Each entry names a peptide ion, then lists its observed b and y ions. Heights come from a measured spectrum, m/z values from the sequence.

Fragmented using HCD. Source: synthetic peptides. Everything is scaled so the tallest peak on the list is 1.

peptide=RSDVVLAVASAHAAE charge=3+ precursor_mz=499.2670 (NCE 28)
148.060[0.22] (y1)
219.098[0.02] (y2)
279.156[0.06] (b5²⁺)
290.135[0.01] (y3)
293.135[0.01] (y6²⁺)
328.654[0.05] (y7²⁺)
335.698[0.34] (b6²⁺)
359.167[0.05] (b3)
371.216[0.46] (b7²⁺)
378.188[0.09] (y8²⁺)
413.706[0.01] (y9²⁺)
420.751[0.14] (b8²⁺)
427.194[0.17] (y4)
456.269[0.04] (b9²⁺)
458.236[0.28] (b4)
470.248[0.02] (y10²⁺)
498.231[0.12] (y5)
499.785[0.12] (b10²⁺)
557.304[0.99] (b5)
569.317[0.01] (y12²⁺)
585.263[0.45] (y6)
603.833[0.06] (b12²⁺)
639.352[0.11] (b13²⁺)
656.300[0.84] (y7)
670.388[0.70] (b6)
674.870[0.15] (b14²⁺)
741.425[1.00] (b7)
755.368[0.32] (y8)
826.405[0.22] (y9)
840.494[0.11] (b8)
911.531[0.01] (b9)
939.489[0.04] (y10)
1069.600[0.02] (b11)

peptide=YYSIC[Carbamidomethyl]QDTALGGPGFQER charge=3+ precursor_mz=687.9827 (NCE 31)
175.119[0.22] (y1)
327.134[0.13] (b2)
367.185[0.45] (y6²⁺)
395.696[0.11] (y7²⁺)
432.220[0.10] (y3)
527.250[0.04] (b4)
579.289[0.09] (y4)
636.310[0.24] (y5)
687.281[0.05] (b5)
733.363[0.40] (y6)
790.384[0.32] (y7)
847.406[1.00] (y8)
930.366[0.03] (b7)
960.490[0.20] (y9)
1031.527[0.05] (y10)
1102.451[0.04] (b9)
1247.601[0.05] (y12)

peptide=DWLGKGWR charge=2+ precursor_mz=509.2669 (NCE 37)
175.119[0.12] (y1)
273.661[0.02] (y4²⁺)
302.114[0.43] (b2)
302.172[0.05] (y5²⁺)
358.714[0.09] (y6²⁺)
361.198[0.02] (y2)
415.198[0.01] (b3)
418.220[0.20] (y3)
451.753[0.03] (y7²⁺)
472.219[0.01] (b4)
546.315[0.10] (y4)
603.336[1.00] (y5)
716.420[0.62] (y6)
902.500[0.01] (y7)

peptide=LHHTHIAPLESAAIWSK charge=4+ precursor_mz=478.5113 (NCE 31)
147.113[0.58] (y1)
234.145[0.50] (y2)
251.150[0.48] (b2)
267.158[0.07] (y4²⁺)
388.209[0.09] (b3)
405.722[0.81] (b7²⁺)
420.224[0.84] (y3)
454.248[1.00] (b8²⁺)
510.791[0.40] (b9²⁺)
533.308[0.46] (y4)
575.312[0.41] (b10²⁺)
604.345[0.88] (y5)
618.828[0.15] (b11²⁺)
626.316[0.12] (b5)
675.382[0.15] (y6)
739.400[0.21] (b6)
762.414[0.30] (y7)
810.437[0.75] (b7)

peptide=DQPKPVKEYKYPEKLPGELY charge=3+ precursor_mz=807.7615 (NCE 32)
182.081[0.48] (y1)
244.093[0.72] (b2)
295.165[0.34] (y2)
341.146[0.03] (b3)
410.234[0.01] (y7²⁺)
424.208[0.02] (y3)
461.753[0.04] (b8²⁺)
481.229[0.01] (y4)
523.282[0.13] (y9²⁺)
543.285[0.04] (b9²⁺)
566.293[0.02] (b5)
578.282[1.00] (y5)
604.814[0.03] (y10²⁺)
607.332[0.21] (b10²⁺)
665.362[0.04] (b6)
688.864[0.25] (b11²⁺)
691.366[0.18] (y6)
737.390[0.04] (b12²⁺)
793.457[0.05] (b7)
801.912[0.03] (b13²⁺)
819.461[0.09] (y7)
865.959[0.05] (b14²⁺)
878.961[0.04] (y14²⁺)
922.499[0.25] (b8)
922.501[0.25] (b15²⁺)
928.496[0.03] (y15²⁺)
948.504[0.05] (y8)
977.022[0.23] (y16²⁺)
1041.069[0.02] (y17²⁺)
1045.556[0.46] (y9)
1064.060[0.10] (b18²⁺)
1085.563[0.07] (b9)
1089.596[0.11] (y18²⁺)
1120.602[0.04] (b19²⁺)
1208.620[0.15] (y10)
1213.658[0.03] (b10)
1336.715[0.02] (y11)